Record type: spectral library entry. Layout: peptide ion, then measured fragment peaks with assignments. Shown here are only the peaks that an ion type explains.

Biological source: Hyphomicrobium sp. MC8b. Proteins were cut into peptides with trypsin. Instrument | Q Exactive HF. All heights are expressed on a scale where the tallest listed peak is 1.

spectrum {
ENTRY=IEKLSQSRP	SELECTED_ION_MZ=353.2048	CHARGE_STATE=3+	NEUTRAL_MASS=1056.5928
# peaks
{"mz": 84.05, "int": 0.02} "imm E-H2O"
{"mz": 84.08, "int": 0.36} "imm K-NH3"
{"mz": 86.10, "int": 1.00} "imm L/I"
{"mz": 101.07, "int": 0.02} "imm Q"
{"mz": 102.05, "int": 0.02} "imm E"
{"mz": 112.09, "int": 0.04} "imm R-NH3"
{"mz": 116.07, "int": 0.02} "y1"
{"mz": 216.10, "int": 0.02} "SQ internal"
{"mz": 254.16, "int": 0.02} "y2-H2O"
{"mz": 255.14, "int": 0.03} "y2-NH3"
{"mz": 272.17, "int": 0.38} "y2"
{"mz": 359.20, "int": 0.05} "y3"
{"mz": 371.23, "int": 0.02} "b3"
{"mz": 470.23, "int": 0.02} "y4-NH3"
{"mz": 487.26, "int": 0.06} "y4"
{"mz": 556.28, "int": 0.02} "y5-H2O"
{"mz": 574.29, "int": 0.29} "y5"
{"mz": 687.38, "int": 0.21} "y6"
}
Estimated confidence: very strong

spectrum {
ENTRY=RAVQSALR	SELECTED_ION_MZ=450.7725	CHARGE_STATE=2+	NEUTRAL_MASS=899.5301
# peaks
{"mz": 72.08, "int": 0.05} "imm V"
{"mz": 86.10, "int": 0.73} "imm L/I"
{"mz": 112.09, "int": 0.34} "imm R-NH3"
{"mz": 157.11, "int": 0.15} "y1-H2O"
{"mz": 158.09, "int": 0.29} "y1-NH3"
{"mz": 175.12, "int": 1.00} "y1"
{"mz": 211.12, "int": 0.05} "b2-NH3"
{"mz": 228.14, "int": 0.04} "b4(2+)"
{"mz": 271.18, "int": 0.07} "y2-NH3"
{"mz": 386.20, "int": 0.05} "AVQS internal"
{"mz": 441.76, "int": 0.04} "precursor-H2O(2+)"
{"mz": 442.26, "int": 0.53} "precursor-NH3(2+)"
{"mz": 446.27, "int": 0.05} "y4"
{"mz": 455.27, "int": 0.05} "b4"
{"mz": 524.29, "int": 0.05} "b5-H2O"
{"mz": 525.28, "int": 0.06} "b5-NH3"
{"mz": 542.30, "int": 0.15} "b5"
{"mz": 574.33, "int": 0.13} "y5"
{"mz": 585.35, "int": 0.24} "a6"
{"mz": 596.31, "int": 0.13} "b6-NH3"
{"mz": 613.34, "int": 0.32} "b6"
{"mz": 673.40, "int": 0.13} "y6"
{"mz": 698.43, "int": 0.29} "a7"
{"mz": 726.43, "int": 0.12} "b7"
{"mz": 744.44, "int": 0.27} "y7"
}
Estimated confidence: very strong

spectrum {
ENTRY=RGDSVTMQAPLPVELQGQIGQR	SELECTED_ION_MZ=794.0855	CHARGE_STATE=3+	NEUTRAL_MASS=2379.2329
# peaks
{"mz": 169.10, "int": 0.05} "AP internal"
{"mz": 169.13, "int": 0.47} "PV-CO internal"
{"mz": 175.12, "int": 0.18} "y1"
{"mz": 183.15, "int": 0.19} "PL-CO internal"
{"mz": 186.09, "int": 0.08} "QG internal"
{"mz": 197.13, "int": 0.30} "PV internal"
{"mz": 211.14, "int": 0.10} "PL internal"
{"mz": 229.12, "int": 0.05} "VE internal"
{"mz": 242.15, "int": 0.05} "LQ internal"
{"mz": 260.11, "int": 0.08} "MQ internal"
{"mz": 303.18, "int": 0.03} "y2"
{"mz": 326.17, "int": 0.40} "PVE internal"
{"mz": 329.16, "int": 0.12} "b3"
{"mz": 360.20, "int": 0.26} "y3"
{"mz": 365.17, "int": 0.12} "b7-H2O(2+)"
{"mz": 416.19, "int": 0.03} "b4"
{"mz": 438.21, "int": 0.03} "b8(2+)"
{"mz": 439.26, "int": 0.10} "LPVE internal"
{"mz": 456.26, "int": 0.03} "y4-NH3"
{"mz": 473.28, "int": 0.12} "y4"
{"mz": 473.72, "int": 0.13} "b9(2+)"
{"mz": 515.26, "int": 0.12} "b5"
{"mz": 567.31, "int": 0.06} "PVELQ internal"
{"mz": 598.29, "int": 0.21} "b6-H2O"
{"mz": 601.34, "int": 0.06} "y5"
{"mz": 612.84, "int": 0.07} "y11(2+)"
{"mz": 616.30, "int": 0.30} "b6"
{"mz": 641.34, "int": 0.03} "y6-NH3"
{"mz": 658.36, "int": 0.66} "y6"
{"mz": 719.35, "int": 0.09} "a7"
{"mz": 747.35, "int": 0.22} "b7"
{"mz": 769.40, "int": 0.10} "y7-NH3"
{"mz": 786.42, "int": 0.42} "y7"
{"mz": 847.41, "int": 0.13} "a8"
{"mz": 875.40, "int": 0.38} "b8"
{"mz": 899.51, "int": 0.50} "y8"
{"mz": 918.45, "int": 0.51} "a9"
{"mz": 929.42, "int": 0.03} "b9-NH3"
{"mz": 946.44, "int": 0.81} "b9"
{"mz": 1010.53, "int": 0.07} "y9-H2O"
{"mz": 1011.53, "int": 0.09} "y9-NH3"
{"mz": 1028.55, "int": 0.53} "y9"
{"mz": 1043.49, "int": 0.03} "b10"
{"mz": 1127.61, "int": 0.16} "y10"
{"mz": 1128.58, "int": 0.81} "a11"
{"mz": 1156.58, "int": 0.57} "b11"
{"mz": 1207.63, "int": 0.06} "y11-NH3"
{"mz": 1224.67, "int": 1.00} "y11"
{"mz": 1337.74, "int": 0.06} "y12"
{"mz": 1352.69, "int": 0.03} "b13"
{"mz": 1434.81, "int": 0.25} "y13"
{"mz": 1481.73, "int": 0.07} "b14"
}
Estimated confidence: very strong

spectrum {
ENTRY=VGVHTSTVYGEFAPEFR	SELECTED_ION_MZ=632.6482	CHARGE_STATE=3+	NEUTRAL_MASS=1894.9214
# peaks
{"mz": 136.08, "int": 1.00} "imm Y"
{"mz": 158.09, "int": 0.05} "y1-NH3"
{"mz": 159.08, "int": 0.05} "GE-CO internal"
{"mz": 175.12, "int": 0.18} "y1"
{"mz": 187.07, "int": 0.09} "GE internal"
{"mz": 221.09, "int": 0.09} "YG internal"
{"mz": 226.12, "int": 0.03} "y3(2+)"
{"mz": 227.10, "int": 0.12} "PE internal"
{"mz": 239.11, "int": 0.05} "HT internal"
{"mz": 274.64, "int": 0.19} "y4(2+)"
{"mz": 305.16, "int": 0.05} "y2-NH3"
{"mz": 322.19, "int": 0.44} "y2"
{"mz": 350.13, "int": 0.04} "YGE internal"
{"mz": 393.22, "int": 0.05} "b4"
{"mz": 451.23, "int": 0.05} "y3"
{"mz": 531.26, "int": 0.11} "y4-NH3"
{"mz": 548.28, "int": 0.56} "y4"
{"mz": 619.32, "int": 0.27} "y5"
{"mz": 664.35, "int": 0.19} "b7-H2O"
{"mz": 682.35, "int": 0.12} "b7"
{"mz": 763.41, "int": 0.15} "b8-H2O"
{"mz": 766.39, "int": 0.37} "y6"
{"mz": 781.42, "int": 0.11} "b8"
{"mz": 895.44, "int": 0.04} "y7"
{"mz": 952.45, "int": 0.28} "y8"
{"mz": 1001.51, "int": 0.11} "b10"
{"mz": 1130.54, "int": 0.12} "b11"
}
Estimated confidence: very strong